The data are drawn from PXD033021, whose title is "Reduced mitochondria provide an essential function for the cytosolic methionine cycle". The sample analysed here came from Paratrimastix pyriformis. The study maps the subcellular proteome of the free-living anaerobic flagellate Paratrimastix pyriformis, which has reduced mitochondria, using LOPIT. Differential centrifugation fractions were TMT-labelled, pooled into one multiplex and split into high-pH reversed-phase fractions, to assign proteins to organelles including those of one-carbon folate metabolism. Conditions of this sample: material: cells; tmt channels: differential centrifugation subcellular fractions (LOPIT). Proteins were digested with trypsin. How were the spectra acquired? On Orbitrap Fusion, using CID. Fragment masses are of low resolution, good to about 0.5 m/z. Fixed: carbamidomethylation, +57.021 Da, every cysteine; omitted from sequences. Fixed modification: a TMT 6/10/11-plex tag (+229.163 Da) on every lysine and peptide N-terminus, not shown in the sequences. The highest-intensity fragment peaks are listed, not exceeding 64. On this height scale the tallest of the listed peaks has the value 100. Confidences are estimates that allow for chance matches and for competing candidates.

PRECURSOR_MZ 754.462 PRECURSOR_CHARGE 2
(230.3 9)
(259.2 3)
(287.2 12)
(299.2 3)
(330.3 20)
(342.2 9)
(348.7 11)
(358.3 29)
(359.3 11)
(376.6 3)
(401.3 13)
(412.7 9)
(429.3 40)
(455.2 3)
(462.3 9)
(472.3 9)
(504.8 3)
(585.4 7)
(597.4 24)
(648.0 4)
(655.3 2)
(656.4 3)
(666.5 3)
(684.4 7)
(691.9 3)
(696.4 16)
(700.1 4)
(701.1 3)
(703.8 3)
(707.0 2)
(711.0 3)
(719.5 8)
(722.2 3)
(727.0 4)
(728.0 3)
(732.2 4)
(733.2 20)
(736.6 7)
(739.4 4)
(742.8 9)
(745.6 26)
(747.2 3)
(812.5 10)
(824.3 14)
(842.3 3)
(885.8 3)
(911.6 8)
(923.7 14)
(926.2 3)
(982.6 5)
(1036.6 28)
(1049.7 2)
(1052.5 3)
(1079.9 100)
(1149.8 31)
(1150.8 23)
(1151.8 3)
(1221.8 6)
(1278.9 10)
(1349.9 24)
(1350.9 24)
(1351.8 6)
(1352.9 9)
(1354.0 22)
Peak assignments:
  359.3 y3
  472.3 y4
  585.4 y5
  684.4 y6
  812.5 y7
  911.6 y8
  982.6 y9
  1079.9 y10
  1221.8 y12
  287.2 b1
  358.3 b2
  429.3 b3
  597.4 b5
  696.4 b6
  923.7 b8
  1036.6 b9
  1149.8 b10
  342.2 y3-NH3
  455.2 y4-NH3
  666.5 y6-H2O
  259.2 a1
  330.3 a2
  401.3 a3
  745.6 prec-H2O 2+
Best candidate: GAAPAVQVILPSR
Match confidence: very strong
Mods: only the fixed ones
Matched intensity: 60%
Bonds covered: 10 of 12
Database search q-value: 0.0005
Taxon: Paratrimastix pyriformis
Measured neutral mass: 1506.909 Da
Stretches of unproven order: P11-R13